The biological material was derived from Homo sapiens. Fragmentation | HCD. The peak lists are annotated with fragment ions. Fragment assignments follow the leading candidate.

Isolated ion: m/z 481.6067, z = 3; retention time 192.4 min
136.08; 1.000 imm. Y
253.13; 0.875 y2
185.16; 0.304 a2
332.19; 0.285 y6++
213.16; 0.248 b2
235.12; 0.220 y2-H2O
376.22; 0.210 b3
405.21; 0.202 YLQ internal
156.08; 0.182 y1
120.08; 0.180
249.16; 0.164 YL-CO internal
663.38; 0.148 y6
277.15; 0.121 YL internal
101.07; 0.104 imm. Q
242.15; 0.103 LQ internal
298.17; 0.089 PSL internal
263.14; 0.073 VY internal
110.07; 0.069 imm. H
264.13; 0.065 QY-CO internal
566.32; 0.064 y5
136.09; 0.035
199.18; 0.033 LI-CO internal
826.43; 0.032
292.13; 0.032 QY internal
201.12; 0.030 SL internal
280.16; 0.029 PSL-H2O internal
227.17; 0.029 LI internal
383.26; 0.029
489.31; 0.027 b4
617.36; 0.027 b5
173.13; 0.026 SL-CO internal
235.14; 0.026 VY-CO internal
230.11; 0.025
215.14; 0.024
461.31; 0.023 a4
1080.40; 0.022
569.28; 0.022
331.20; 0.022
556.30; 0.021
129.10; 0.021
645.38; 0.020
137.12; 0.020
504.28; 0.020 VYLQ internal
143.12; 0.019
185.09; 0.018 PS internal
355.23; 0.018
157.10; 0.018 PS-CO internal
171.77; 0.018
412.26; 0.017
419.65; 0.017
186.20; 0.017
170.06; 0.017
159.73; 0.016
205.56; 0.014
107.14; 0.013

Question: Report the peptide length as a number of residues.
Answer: 12 residues in total.

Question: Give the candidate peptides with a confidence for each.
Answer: IVYLQYPSLIPH [0.99]

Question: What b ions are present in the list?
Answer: b2, b3, b4 and b5.

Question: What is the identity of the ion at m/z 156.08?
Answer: At m/z 156.08: y1, corresponding to the last residue (H), charge 1+.